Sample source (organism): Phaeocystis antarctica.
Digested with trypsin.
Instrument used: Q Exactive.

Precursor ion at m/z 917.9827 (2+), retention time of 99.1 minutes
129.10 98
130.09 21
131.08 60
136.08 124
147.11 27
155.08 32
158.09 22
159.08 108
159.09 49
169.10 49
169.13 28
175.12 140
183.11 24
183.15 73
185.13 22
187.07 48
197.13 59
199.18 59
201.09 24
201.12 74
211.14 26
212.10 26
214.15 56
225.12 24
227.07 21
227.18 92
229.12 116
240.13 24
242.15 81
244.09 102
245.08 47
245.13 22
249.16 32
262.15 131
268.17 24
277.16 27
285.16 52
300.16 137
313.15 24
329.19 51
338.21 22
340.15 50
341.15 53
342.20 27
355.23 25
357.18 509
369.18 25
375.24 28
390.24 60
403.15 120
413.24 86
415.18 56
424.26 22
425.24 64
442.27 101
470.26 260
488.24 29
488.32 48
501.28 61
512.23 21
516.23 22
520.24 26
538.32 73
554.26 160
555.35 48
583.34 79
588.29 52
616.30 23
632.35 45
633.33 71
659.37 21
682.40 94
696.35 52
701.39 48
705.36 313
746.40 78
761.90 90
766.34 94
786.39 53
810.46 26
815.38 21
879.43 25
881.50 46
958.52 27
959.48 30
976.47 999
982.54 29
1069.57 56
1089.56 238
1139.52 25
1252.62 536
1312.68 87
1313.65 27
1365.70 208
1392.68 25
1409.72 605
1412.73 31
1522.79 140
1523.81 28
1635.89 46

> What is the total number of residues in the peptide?
Peptide length = 15 residues.

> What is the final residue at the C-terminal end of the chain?
Arginine [R].

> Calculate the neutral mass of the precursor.
The expression (m/z − 1.00728) × 2 evaluates to 1833.951 Da.

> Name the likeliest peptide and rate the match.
{"LDQLIYIPLPDYESR": 0.99}

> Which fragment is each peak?
y1 +R = 175.12, y2 +S = 262.15, y4 +YE = 554.26, y6 +PD = 766.34, y7 +L = 879.43, y8 +P = 976.47, y9 +I = 1089.56, y10 +Y = 1252.62, y11 +I = 1365.70, b2 +LD = 229.12, b3 +Q = 357.18, b4 +L = 470.26, b5 +I = 583.34, b6 +Y = 746.40, y1-NH3 = 158.09, y2-NH3 = 245.13, b3-NH3 = 340.15, a2 = 201.12, a3 = 329.19, a4 = 442.27, a5 = 555.35, int. IP-CO = 183.15, int. LI-CO = 199.18, int. IP = 211.14, int. QL-CO = 214.15, int. LI = 227.18, int. QL = 242.15, int. DQ = 244.09, int. IY-CO = 249.16, int. IY = 277.16, int. QLI = 355.23, int. LIY = 390.24, Y immonium = 136.08